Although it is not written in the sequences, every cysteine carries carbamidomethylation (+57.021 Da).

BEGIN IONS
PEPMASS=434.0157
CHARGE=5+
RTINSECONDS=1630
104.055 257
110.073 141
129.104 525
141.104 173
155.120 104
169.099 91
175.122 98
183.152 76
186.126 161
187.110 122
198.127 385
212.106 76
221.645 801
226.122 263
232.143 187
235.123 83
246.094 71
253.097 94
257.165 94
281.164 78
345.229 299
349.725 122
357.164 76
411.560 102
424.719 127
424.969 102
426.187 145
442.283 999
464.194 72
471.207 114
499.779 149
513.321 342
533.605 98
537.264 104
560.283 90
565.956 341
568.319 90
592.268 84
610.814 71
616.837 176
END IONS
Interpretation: GS(-h2o)VMNPNDHPHGGGEGKAPIGR, probability 60%; else GSVMNPND(-h2o)HPHGGGEGKAPIGR, probability 25%; else something else, probability 15%
Marked peaks (first sequence):
ion	m/z
M immonium	104.055
H immonium	110.073
int S(-h2o)V-CO	141.104
int S(-h2o)V	169.099
y1	175.122
int GK	186.126
a3	198.127
int NP	212.106
y4++	221.645
b3	226.122
y2	232.143
int HP	235.123
int MN	246.094
int DH	253.097
y5++	257.165
y3	345.229
y7++	349.725
b4	357.164
y13+++	411.560
y4	442.283
int PNDH	464.194
b5	471.207
y11++	499.779
y5	513.321
y16+++	533.605
y17+++	565.956
y13++	616.837

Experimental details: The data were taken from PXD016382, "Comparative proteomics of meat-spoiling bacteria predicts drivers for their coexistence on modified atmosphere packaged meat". Sample details: material: bacterial cells; medium: meat simulation medium; time: exponential growth phase. Protein digestion was performed with trypsin. Instrument and fragmentation method: Q Exactive HF-X, HCD.